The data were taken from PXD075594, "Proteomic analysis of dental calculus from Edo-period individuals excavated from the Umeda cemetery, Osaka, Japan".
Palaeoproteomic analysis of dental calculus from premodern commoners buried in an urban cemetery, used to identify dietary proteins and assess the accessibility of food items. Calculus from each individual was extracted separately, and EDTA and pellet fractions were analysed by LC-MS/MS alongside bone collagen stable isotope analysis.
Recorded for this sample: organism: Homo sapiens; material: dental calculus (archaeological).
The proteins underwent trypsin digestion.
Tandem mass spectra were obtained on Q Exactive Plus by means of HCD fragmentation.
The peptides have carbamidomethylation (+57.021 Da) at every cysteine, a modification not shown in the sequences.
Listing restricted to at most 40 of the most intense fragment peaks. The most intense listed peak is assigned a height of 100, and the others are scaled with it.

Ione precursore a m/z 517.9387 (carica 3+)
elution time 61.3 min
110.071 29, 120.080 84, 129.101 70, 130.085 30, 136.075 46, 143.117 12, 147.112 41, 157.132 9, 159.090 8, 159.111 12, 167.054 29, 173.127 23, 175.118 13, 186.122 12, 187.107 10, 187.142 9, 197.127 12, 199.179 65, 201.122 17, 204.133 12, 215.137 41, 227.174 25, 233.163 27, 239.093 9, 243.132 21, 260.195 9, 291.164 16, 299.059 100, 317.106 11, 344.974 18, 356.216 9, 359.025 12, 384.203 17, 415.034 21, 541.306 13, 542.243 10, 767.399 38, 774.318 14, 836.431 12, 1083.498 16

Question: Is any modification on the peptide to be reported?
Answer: No, none.

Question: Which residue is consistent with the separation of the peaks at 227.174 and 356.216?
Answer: Observed 129.042, residue mass 129.043, matched to glutamate (E).

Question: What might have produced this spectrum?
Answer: IIELSGGDPEHISGK
ID confidence: almost certain, 99%

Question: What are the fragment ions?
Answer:
110.071	immonium H
129.101	y1-H2O
130.085	y1-NH3
147.112	y1
186.122	y2-H2O
187.107	y2-NH3
199.179	a2
204.133	y2
227.174	b2
291.164	y3
317.106	int. SGGD
356.216	b3
384.203	y7 2+
541.306	y5
767.399	y7
1083.498	y11

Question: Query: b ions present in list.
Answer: b2 and b3.

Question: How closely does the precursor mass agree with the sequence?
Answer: +0.2 ppm, based on a calculated m/z of 517.9386.

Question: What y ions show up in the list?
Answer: y1, y2, y3, y5, y7 and y11.